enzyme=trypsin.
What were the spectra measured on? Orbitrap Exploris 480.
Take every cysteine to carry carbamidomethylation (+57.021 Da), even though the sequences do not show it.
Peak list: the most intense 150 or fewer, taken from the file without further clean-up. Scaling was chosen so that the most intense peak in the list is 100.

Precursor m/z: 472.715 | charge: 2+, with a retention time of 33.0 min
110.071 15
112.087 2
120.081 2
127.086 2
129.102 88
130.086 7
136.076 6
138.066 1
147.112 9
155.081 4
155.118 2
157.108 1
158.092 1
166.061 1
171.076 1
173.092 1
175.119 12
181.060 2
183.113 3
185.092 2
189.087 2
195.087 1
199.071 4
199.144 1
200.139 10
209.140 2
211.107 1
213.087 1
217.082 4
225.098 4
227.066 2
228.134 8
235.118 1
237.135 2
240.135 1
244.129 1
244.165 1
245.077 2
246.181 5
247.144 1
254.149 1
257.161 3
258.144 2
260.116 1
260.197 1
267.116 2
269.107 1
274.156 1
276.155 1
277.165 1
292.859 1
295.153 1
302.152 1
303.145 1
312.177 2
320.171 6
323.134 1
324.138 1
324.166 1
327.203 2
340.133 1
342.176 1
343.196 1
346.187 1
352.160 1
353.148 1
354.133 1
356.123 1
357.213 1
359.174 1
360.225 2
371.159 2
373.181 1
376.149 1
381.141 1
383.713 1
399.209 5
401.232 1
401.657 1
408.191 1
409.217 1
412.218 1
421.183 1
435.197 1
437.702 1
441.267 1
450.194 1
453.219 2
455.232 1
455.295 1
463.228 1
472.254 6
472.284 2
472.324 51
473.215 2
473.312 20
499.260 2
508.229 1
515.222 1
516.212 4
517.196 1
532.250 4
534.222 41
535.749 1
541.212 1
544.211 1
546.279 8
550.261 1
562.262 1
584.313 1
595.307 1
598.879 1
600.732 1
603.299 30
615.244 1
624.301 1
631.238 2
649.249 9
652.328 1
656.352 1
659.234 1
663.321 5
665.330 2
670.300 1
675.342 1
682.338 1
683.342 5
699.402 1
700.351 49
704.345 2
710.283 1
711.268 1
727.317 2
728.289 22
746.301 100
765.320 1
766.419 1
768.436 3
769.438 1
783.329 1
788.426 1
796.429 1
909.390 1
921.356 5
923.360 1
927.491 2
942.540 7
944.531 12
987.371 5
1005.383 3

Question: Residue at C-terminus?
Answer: R = arginine.

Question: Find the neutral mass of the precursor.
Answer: The m/z less the proton mass (1.00728), all multiplied by 2, is 943.415 Da.

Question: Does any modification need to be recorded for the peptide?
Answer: No.

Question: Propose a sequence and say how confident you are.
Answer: EDPGFSHR (99%)

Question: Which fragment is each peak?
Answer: 700.35 [y6]; 603.30 [y5]; 110.07 [H immonium]; 175.12 [y1]; 546.28 [y4]; 399.21 [y3]; 217.08 [a2]; 120.08 [F immonium]; 227.07 [b2-18]; 245.08 [b2]; 312.18 [y2]; 112.09 [R-17 immonium]; 158.09 [y1-17]; 682.34 [y6-18]; 381.14 [b4-18]; 302.15 [y5^2+]; 157.11 [y1-18]; 615.24 [b6-18]; 408.19 [y7^2+]; 295.15 [y2-17]

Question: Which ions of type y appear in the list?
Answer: y1, y2, y3, y4, y5, y6 and y7.

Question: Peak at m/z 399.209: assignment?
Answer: The ion y3 gives the peak at m/z 399.209; it corresponds to the last 3 residues (SHR), charge 1+.

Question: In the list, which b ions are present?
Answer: b2.